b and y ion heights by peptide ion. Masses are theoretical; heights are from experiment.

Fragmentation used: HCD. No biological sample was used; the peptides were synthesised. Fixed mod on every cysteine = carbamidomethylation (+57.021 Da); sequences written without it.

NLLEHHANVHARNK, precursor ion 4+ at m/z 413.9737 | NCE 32
131.0815 : 3 (y2 2+)
147.1128 : 8 (y1)
228.1343 : 10 (b2)
261.1557 : 3 (y2)
313.1801 : 20 (y5 2+)
349.5249 : 17 (y9 3+)
362.7143 : 6 (y6 2+)
389.2002 : 5 (b10 3+)
395.2112 : 100 (y10 3+)
408.2116 : 5 (b7 2+)
417.2568 : 5 (y3)
419.7357 : 10 (y7 2+)
438.2254 : 37 (y11 3+)
455.2543 : 30 (y8 2+)
464.9130 : 4 (b12 3+)
475.9201 : 99 (y12 3+)
488.2939 : 34 (y4)
513.6148 : 15 (y13 3+)
514.7672 : 8 (b9 2+)
523.7838 : 76 (y9 2+)
592.3132 : 37 (y10 2+)
607.3198 : 3 (b5)
625.3528 : 24 (y5)
656.8345 : 18 (y11 2+)
838.4642 : 8 (y7)
909.5013 : 11 (y8)

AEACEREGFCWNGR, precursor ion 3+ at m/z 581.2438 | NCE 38
175.1190 : 15 (y1)
201.0870 : 39 (b2)
232.1404 : 8 (y2)
272.1241 : 3 (b3)
346.1833 : 15 (y3)
346.6503 : 2 (y5 2+)
532.2626 : 22 (y4)
591.2671 : 18 (y9 2+)
655.7884 : 16 (y10 2+)
692.2933 : 21 (y5)
717.2985 : 2 (b6)
735.8037 : 39 (y11 2+)
771.3223 : 100 (y12 2+)
835.8436 : 16 (y13 2+)
839.3617 : 4 (y6)
896.3832 : 16 (y7)
903.3625 : 2 (b8)
1025.4258 : 12 (y8)
1050.4309 : 1 (b9)

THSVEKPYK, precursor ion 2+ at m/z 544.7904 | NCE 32
147.1128 : 18 (y1)
239.1139 : 100 (b2)
310.1761 : 5 (y2)
326.1459 : 15 (b3)
407.2289 : 36 (y3)
425.2143 : 3 (b4)
471.7376 : 7 (b8 2+)
494.2665 : 44 (y8 2+)
535.3239 : 14 (y4)
554.2569 : 7 (b5)
664.3665 : 9 (y5)
682.3519 : 2 (b6)
763.4349 : 13 (y6)
850.4669 : 98 (y7)
942.4680 : 6 (b8)
987.5258 : 3 (y8)

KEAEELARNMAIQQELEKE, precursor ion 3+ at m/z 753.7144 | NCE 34
148.0604 : 27 (y1)
258.1448 : 24 (b2)
276.1554 : 100 (y2)
329.1819 : 7 (b3)
405.1980 : 26 (y3)
458.2245 : 7 (b4)
464.2484 : 4 (b8 2+)
518.2820 : 16 (y4)
521.2698 : 8 (b9 2+)
586.7900 : 10 (b10 2+)
622.3086 : 57 (b11 2+)
647.3246 : 10 (y5)
678.8506 : 33 (b12 2+)
700.3512 : 5 (b6)
742.8799 : 31 (b13 2+)
771.3883 : 5 (b7)
775.3832 : 8 (y6)
806.9092 : 20 (b14 2+)
836.9380 : 6 (y14 2+)
871.4305 : 32 (b15 2+)
901.4593 : 5 (y15 2+)
903.4418 : 9 (y7)
927.9725 : 7 (b16 2+)
965.9806 : 5 (y16 2+)
992.4938 : 8 (b17 2+)
1001.4991 : 26 (y17 2+)
1016.5259 : 5 (y8)
1066.0204 : 19 (y18 2+)
1243.6100 : 7 (b11)
1356.6940 : 9 (b12)
1484.7526 : 6 (b13)

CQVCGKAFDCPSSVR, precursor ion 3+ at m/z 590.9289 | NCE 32
175.1190 : 19 (y1)
273.1557 : 18 (y5 2+)
274.1874 : 3 (y2)
289.0965 : 61 (b2)
353.1711 : 3 (y6 2+)
361.2194 : 8 (y3)
388.1649 : 21 (b3)
448.2514 : 21 (y4)
533.7259 : 3 (b9 2+)
545.3042 : 100 (y5)
583.7848 : 13 (y10 2+)
605.2170 : 3 (b5)
612.2955 : 28 (y11 2+)
662.2676 : 5 (b11 2+)
692.3109 : 81 (y12 2+)
705.3348 : 66 (y6)
741.8450 : 62 (y13 2+)
805.8743 : 4 (y14 2+)
820.3618 : 42 (y7)
967.4302 : 39 (y8)
1038.4673 : 58 (y9)
1066.4445 : 3 (b9)
1166.5623 : 3 (y10)
1223.5837 : 11 (y11)

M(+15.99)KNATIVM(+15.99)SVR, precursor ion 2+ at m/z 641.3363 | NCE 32
175.1190 : 30 (y1)
276.1376 : 57 (b2)
361.2194 : 11 (y3)
390.1806 : 30 (b3)
461.2177 : 14 (b4)
508.2548 : 15 (y4)
567.8186 : 12 (y10 2+)
607.3232 : 25 (y5)
720.4073 : 27 (y6)
821.4550 : 47 (y7)
892.4921 : 49 (y8)
1006.5350 : 100 (y9)
1134.6300 : 6 (y10)

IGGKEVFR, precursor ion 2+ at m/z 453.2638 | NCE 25
171.1128 : 7 (b2)
175.1190 : 6 (y1)
228.1343 : 2 (b3)
322.1874 : 4 (y2)
339.7003 : 4 (y5 2+)
356.2292 : 3 (b4)
368.2110 : 25 (y6 2+)
396.7218 : 100 (y7 2+)
421.2558 : 8 (y3)
485.2718 : 3 (b5)
550.2984 : 27 (y4)
584.3402 : 2 (b6)
678.3933 : 3 (y5)
731.4086 : 2 (b7)
735.4148 : 13 (y6)
792.4363 : 35 (y7)

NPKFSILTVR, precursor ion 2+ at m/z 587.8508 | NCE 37
175.1190 : 17 (y1)
212.1030 : 5 (b2)
274.1874 : 2 (y2)
340.1979 : 4 (b3)
375.2350 : 6 (y3)
418.2554 : 1 (y7 2+)
451.2607 : 1 (b8 2+)
482.3029 : 11 (y8 2+)
487.2664 : 3 (b4)
488.3191 : 11 (y4)
530.8293 : 13 (y9 2+)
574.2984 : 1 (b5)
601.4032 : 10 (y5)
687.3824 : 1 (b6)
688.4352 : 52 (y6)
800.4665 : 1 (b7)
835.5036 : 100 (y7)
963.5986 : 17 (y8)
1060.6514 : 2 (y9)

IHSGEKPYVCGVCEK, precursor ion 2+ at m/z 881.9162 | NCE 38
147.1128 : 10 (y1)
251.1503 : 100 (b2)
338.1823 : 18 (b3)
436.1860 : 40 (y3)
524.2463 : 13 (b5)
535.2545 : 9 (y4)
592.2759 : 18 (y5)
652.3413 : 9 (b6)
752.3066 : 32 (y6)
851.3750 : 13 (y7)
1111.4911 : 45 (y9)
1239.5861 : 11 (y10)
1512.6821 : 15 (y13)